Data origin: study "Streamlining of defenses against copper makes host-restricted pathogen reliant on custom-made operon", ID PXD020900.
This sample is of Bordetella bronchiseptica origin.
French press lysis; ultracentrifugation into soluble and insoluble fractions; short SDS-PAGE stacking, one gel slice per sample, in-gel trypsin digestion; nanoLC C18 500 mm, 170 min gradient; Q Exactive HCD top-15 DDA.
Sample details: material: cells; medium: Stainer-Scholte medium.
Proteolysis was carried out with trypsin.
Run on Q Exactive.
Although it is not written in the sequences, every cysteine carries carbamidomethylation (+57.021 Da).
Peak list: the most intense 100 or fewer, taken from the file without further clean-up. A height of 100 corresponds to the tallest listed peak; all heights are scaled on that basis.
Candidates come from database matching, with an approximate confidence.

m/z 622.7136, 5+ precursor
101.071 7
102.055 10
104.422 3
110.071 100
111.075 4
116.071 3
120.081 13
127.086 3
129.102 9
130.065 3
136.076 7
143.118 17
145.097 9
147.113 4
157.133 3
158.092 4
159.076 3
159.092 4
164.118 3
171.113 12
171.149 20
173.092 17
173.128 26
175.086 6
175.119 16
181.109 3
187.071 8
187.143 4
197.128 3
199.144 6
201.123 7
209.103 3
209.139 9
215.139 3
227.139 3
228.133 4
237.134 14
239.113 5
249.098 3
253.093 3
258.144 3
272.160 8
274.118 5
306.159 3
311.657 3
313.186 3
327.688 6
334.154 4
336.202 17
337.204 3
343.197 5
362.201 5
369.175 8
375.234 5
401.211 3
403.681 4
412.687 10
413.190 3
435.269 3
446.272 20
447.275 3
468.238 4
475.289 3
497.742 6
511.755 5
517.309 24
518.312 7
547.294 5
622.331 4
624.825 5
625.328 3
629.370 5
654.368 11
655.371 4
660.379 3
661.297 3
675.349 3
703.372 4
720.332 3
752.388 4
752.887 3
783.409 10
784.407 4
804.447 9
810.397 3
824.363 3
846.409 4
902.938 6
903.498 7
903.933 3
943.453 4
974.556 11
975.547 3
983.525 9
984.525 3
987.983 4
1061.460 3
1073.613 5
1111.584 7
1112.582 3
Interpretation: VVHVFTHDSIGLGEDGPTHQSIEHAASLR
Est. probability: 0.99
Modified residues: none | Calculated monoisotopic mass: 3108.5377 Da | Precursor error: -2.0 ppm | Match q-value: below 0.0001 | Protein: Transketolase (tkt, A0ABR4R9H4) | Protein positions: 474-502 | Species: Bordetella bronchiseptica | Neutral mass: 3108.532 Da
Fragment ions: immonium H (110.071) | internal-SI-CO (173.128) | y5 (517.309) | a2 (171.149) | y4 (446.272) | b3 (336.202) | internal-IG-CO (143.118) | y1 (175.119) | internal-VH (237.134) | immonium F (120.081) | internal-IG (171.113) | y6 (654.368) | y7 (783.409) | immonium E (102.055) | internal-VH-CO (209.139) | y9 (983.525) | internal-ASL (272.160) | internal-GE (187.071) | y5 13C (518.312) | internal-SI (201.123) | y10 (1111.584) | immonium Q (101.071) | b2 (199.144) | y6^2 (327.688) | y17^2 (902.938) | y11^2 (624.825) | y3 (375.234) | y10-H2O^2 (547.294) | internal-AASL (343.197) | internal-TH (239.113) | b9^2 (511.755) | y14^2 (752.388) | y6 13C (655.371) | immonium H 13C (111.075) | internal-GLG (228.133) | b8^2 (468.238) | y19^2 (987.983) | y1-NH3 (158.092) | y7 13C (784.407) | internal-SIG (258.144) | y9 13C (984.525) | internal-AS (159.076) | y10 13C (1112.582) | b4 (435.269) | b3 13C (337.204) | y12^2 (675.349) | y11^2 13C (625.328) | internal-HA (209.103) | y14^2 13C (752.887) | internal-HD (253.093) | internal-HA-CO (181.109) | y4 13C (447.275)